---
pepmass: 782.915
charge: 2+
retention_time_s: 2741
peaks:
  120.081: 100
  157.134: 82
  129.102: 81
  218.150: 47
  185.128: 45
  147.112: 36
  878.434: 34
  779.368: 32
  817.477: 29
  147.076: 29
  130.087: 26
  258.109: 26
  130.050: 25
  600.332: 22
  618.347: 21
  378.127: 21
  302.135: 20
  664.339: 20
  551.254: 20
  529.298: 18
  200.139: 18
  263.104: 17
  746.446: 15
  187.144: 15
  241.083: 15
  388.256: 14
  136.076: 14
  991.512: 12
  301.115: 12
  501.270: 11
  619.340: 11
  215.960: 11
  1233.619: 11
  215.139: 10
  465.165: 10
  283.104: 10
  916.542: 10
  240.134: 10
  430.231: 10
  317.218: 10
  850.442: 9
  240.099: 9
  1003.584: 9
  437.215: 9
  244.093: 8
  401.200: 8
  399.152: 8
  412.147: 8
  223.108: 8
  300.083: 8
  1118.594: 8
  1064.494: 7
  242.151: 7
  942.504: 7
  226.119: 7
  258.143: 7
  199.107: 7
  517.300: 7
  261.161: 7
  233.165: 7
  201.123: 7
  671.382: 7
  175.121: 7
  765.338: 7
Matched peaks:
147.112	y1 +K
218.150	y2 +A
317.218	y3 +V
388.256	y4 +A
517.300	y5 +E
618.347	y6 +T
746.446	y7 +K
817.477	y8 +A
916.542	y9 +V
1003.584	y10 +S
1118.594	y11 +D
1233.619	y12 +D
185.128	b2 +AL
129.102	y1-H2O
130.087	y1-NH3
200.139	y2-H2O
201.123	y2-NH3
600.332	y6-H2O
157.134	a2
233.165	int(LF-CO)
240.134	int(SVA-H2O)
242.151	int(AVA)
258.143	int(SVA)
261.161	int(LF)
263.104	int(FD)
302.135	int(DSV)
378.127	int(FDD)
401.200	int(TEAV)
430.231	int(AKTE)
465.165	int(FDDS)
120.081	imm F
Candidate: ALFDDSVAKTEAVAK
Match probability: 0.99
Elemental formula: C69H113N17O24
Calculated mass: 1563.8144 Da
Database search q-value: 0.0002
Measured neutral mass: 1563.815 Da

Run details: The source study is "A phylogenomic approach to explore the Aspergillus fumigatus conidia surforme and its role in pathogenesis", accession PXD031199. Sample details: material: conidial surface peptides (trypsin shaving); medium: potato dextrose agar. The digest was prepared with trypsin. Recorded on Q Exactive HF.